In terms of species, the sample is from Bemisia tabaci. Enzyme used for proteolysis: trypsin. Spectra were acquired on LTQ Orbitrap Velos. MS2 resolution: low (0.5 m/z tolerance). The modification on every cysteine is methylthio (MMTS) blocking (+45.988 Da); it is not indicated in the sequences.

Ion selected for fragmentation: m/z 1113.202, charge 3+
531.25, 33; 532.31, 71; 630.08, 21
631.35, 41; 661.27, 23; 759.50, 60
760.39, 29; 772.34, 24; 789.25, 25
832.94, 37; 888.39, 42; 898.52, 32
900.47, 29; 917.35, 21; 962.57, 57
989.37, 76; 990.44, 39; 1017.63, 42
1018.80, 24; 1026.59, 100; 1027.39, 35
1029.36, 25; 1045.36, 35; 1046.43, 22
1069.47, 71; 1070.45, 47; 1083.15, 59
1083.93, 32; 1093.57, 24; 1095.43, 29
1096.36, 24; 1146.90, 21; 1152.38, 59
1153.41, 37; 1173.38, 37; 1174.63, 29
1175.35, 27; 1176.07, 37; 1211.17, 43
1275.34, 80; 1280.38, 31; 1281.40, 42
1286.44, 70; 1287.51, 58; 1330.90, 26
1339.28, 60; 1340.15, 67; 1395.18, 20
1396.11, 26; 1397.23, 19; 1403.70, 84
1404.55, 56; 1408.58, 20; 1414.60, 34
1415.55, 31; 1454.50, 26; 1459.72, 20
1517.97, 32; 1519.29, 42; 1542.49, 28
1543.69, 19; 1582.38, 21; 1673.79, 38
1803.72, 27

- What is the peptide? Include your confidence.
  * YQQQIQQQQIQQMQQQQYTEQVTQQR | 99%

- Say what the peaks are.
  y4 = 532.31; y5 = 631.35; b5 = 661.27; y6 = 759.50; y6 M+1 = 760.39; b6-17 = 772.34; b6 = 789.25; y13^2 = 832.94; y7 = 888.39; y14^2 = 898.52; b7-17 = 900.47; b7 = 917.35; y15^2 = 962.57; y8 = 989.37; y8 M+1 = 990.44; y16^2 = 1026.59; b16^2 = 1029.36; b8 = 1045.36; b8 M+1 = 1046.43; y17^2 = 1083.15; b17^2 = 1093.57; y18^2 = 1146.90; y9 = 1152.38; y9 M+1 = 1153.41; b9 = 1173.38; b18^2 = 1175.35; y19^2 = 1211.17; y20^2 = 1275.34; y10 = 1280.38; b10 = 1286.44; b10 M+1 = 1287.51; y21^2 = 1339.28; y22^2 = 1396.11; b22^2 = 1403.70; y11 = 1408.58; b11 = 1414.60; b11 M+1 = 1415.55; b23^2 = 1454.50; y23^2 = 1459.72; b12 = 1542.49; b25^2 = 1582.38; b13 = 1673.79